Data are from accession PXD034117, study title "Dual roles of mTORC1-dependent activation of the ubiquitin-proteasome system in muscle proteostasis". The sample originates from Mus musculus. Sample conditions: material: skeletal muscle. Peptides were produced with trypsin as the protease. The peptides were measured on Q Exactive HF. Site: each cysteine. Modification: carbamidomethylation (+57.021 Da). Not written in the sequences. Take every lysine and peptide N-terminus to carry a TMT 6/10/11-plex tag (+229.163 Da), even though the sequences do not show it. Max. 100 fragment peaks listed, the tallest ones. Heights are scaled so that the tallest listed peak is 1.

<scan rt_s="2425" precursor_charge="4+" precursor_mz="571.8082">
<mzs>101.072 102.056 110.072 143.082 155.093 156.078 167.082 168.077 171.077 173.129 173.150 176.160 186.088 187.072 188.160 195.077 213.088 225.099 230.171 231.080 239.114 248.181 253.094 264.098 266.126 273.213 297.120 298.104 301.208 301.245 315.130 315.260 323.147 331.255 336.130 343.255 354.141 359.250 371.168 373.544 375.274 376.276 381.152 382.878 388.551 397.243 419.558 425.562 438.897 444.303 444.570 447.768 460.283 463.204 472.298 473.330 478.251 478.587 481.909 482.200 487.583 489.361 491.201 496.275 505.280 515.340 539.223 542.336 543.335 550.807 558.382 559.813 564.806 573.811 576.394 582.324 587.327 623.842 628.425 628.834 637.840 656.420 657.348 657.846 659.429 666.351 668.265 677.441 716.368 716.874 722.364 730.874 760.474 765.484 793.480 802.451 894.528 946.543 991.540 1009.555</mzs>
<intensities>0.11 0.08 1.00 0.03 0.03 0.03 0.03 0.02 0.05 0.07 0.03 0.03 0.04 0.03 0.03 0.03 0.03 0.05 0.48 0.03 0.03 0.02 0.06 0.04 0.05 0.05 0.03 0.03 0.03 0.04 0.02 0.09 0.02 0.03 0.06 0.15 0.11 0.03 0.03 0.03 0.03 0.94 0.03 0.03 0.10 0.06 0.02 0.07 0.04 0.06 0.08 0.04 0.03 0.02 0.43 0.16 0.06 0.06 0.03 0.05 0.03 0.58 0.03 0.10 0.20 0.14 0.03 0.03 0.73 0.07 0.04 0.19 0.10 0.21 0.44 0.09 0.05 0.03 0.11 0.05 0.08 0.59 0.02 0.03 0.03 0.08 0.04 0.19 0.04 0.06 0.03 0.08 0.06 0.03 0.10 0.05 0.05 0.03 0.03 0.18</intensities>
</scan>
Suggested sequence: LEAIHTDHQGEM(ox)TSLK
Estimated confidence: 0.99
PTMs: oxidation on M12
Mass error: +4.5 ppm
Backbone bonds with an ion: 15 of 15
Protein: CAP-Gly domain-containing linker protein 1 (Clip1, Q922J3)
Location: 512-527
Matched peaks: y1 +K at 376.276, y2 +L at 489.361, y3 +S at 576.394, y4 +T at 677.441, b1 +L at 343.255, b2 +E at 472.298, b3 +A at 543.335, b4 +I at 656.420, b5 +H at 793.480, b5^2 at 397.243, b6 +T at 894.528, b6^2 at 447.768, b7 +D at 1009.555, b7^2 at 505.280, b8^2 +H at 573.811, b8^3 at 382.878, b9^2 +Q at 637.840, b9^3 at 425.562, b10^2 +G at 666.351, b10^3 at 444.570, b11^2 +E at 730.874, b11^3 at 487.583, y1-NH3 at 359.250, y3-H2O at 558.382, y4-H2O at 659.429, y5-CH4SO at 760.474, y7-CH4SO at 946.543, b7-H2O at 991.540, b7-H2O^2 at 496.275, b8-H2O^2 at 564.806, b9-H2O^2 at 628.834, b10-H2O^2 at 657.348, b11-NH3^2 at 722.364, a1 at 315.260, a2 at 444.303, a3 at 515.340, a4 at 628.425, a5 at 765.484, internal-QG at 186.088, internal-GE at 187.072, internal-DH-CO at 225.099, internal-HT at 239.114, internal-DH at 253.094, internal-HQ at 266.126, internal-QGE-H2O at 297.120, internal-QGE at 315.130, internal-HQG at 323.147, internal-HTD-H2O at 336.130, internal-HTD at 354.141, internal-DHQ at 381.152, internal-TDHQ at 482.200, internal-HTDH at 491.201, imm(Q) at 101.072, imm(E) at 102.056, imm(H) at 110.072, cleaved tag at 230.171, b10-H2O^2 isotope at 657.846